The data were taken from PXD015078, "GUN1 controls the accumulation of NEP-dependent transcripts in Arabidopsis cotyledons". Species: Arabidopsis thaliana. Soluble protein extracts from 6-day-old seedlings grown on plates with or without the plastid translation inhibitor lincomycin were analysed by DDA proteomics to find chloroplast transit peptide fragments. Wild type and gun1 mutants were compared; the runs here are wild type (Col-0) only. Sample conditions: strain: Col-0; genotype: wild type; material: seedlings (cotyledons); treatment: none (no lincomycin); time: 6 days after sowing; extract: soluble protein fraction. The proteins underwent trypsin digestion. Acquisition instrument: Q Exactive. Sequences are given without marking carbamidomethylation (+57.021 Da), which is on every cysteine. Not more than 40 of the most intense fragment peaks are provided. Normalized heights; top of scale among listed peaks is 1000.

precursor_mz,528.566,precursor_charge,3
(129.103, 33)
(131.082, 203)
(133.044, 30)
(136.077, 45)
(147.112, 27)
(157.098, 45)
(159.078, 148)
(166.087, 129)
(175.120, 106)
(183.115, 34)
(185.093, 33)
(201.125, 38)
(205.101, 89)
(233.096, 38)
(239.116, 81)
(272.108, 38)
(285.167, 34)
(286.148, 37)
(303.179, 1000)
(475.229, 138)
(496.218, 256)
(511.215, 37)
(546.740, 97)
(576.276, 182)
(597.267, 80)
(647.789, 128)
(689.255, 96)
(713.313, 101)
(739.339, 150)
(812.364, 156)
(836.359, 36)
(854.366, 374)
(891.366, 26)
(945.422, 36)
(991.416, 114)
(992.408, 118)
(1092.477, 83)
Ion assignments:
131.082: a2
136.077: immonium Y
159.078: b2
175.120: y1
205.101: int TM-CO
233.096: int TM
239.116: int TH
272.108: b3-H2O
285.167: y2-H2O
303.179: y2
475.229: y4
496.218: y8^2
546.740: y9^2
576.276: y5
597.267: y10^2
647.789: y11^2
713.313: y12^2
739.339: y6
836.359: y7-H2O
854.366: y7
1092.477: y9
ID: GTMTTTHS(fo)YTGDQR
Posterior probability: 0.90
PTMs: formylation on S8
Chemical formula: C63H98N20O26S
Intensity explained: 77%
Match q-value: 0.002
Observed mass: 1582.676 Da